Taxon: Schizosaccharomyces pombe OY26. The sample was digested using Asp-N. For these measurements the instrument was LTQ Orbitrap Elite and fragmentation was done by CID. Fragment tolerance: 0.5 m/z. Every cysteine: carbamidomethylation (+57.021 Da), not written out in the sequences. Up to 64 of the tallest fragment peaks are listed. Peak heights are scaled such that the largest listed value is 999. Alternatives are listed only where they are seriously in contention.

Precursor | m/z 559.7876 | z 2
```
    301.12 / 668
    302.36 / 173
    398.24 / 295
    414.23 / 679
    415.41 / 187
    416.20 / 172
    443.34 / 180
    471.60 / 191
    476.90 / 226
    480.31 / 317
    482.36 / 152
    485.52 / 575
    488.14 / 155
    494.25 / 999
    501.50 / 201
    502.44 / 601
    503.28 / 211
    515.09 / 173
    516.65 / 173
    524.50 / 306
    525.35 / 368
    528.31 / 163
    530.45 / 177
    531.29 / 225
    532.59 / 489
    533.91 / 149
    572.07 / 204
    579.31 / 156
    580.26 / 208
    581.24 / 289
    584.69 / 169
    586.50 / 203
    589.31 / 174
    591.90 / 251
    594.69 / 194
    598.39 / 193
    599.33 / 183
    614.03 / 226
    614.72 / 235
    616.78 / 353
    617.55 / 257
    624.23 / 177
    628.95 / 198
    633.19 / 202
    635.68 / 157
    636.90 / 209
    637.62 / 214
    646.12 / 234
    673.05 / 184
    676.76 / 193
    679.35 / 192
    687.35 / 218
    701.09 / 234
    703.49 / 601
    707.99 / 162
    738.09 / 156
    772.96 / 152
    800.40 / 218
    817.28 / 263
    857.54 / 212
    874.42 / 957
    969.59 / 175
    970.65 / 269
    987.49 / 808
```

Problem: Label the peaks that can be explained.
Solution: 502.44 is y5, 703.49 is y7, 817.28 is b8, 874.42 is b9, 987.49 is b10, 398.24 is b4-H2O, 687.35 is b7-NH3, 800.40 is b8-NH3, 969.59 is b10-H2O

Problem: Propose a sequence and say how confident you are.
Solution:
* DNSVSNSIGIL: confident